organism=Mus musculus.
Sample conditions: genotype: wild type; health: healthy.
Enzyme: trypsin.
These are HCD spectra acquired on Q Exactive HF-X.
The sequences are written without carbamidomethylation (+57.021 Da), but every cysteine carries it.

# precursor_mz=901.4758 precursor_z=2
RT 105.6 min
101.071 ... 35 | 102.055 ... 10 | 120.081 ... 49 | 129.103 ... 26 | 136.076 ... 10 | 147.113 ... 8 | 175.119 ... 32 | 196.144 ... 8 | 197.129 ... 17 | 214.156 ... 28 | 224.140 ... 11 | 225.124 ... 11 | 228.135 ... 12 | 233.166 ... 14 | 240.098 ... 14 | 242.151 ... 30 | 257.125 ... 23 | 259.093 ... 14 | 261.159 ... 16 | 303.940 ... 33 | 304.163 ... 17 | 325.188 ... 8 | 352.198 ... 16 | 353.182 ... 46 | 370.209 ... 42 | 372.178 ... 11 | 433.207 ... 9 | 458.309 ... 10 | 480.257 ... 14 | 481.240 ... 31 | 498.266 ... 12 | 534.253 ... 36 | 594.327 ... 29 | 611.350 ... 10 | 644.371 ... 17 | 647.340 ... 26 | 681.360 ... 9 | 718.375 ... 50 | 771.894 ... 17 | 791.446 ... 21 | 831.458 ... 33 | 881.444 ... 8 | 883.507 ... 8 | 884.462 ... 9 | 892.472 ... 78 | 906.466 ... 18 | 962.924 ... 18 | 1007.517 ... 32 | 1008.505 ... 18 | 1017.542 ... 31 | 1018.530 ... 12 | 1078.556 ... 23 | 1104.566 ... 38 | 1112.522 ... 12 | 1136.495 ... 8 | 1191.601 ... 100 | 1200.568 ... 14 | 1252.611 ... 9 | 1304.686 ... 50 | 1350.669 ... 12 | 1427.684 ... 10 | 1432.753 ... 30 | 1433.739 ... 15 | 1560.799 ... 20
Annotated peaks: 175.119: y1, 304.163: y2, 433.207: y3, 534.253: y4, 647.340: y5, 718.375: y6, 831.458: y7, 1017.542: y8, 1104.566: y9, 1191.601: y10, 1304.686: y11, 1432.753: y12, 1560.799: y13, 242.151: b2, 370.209: b3, 498.266: b4, 611.350: b5, 771.894: y13-H2O++, 224.140: b2-H2O, 225.124: b2-NH3, 352.198: b3-H2O, 353.182: b3-NH3, 480.257: b4-H2O, 481.240: b4-NH3, 594.327: b5-NH3, 681.360: b6-NH3, 101.071: a1, 214.156: a2, 892.472: p-H2O++, 257.125: int QQ, 259.093: int EE, 102.055: imm(E)
Best hit: QLQQLSSWLALTEER 99%
Modified residues: none; Calculated monoisotopic mass: 1800.9370 Da; Precursor error: +0.0 ppm; Intensity explained: 65%; Backbone bonds with an ion: 13 of 14; Protein match: Utrophin (Utrn, E9Q6R7); Position in protein: 426-440; Species: Mus musculus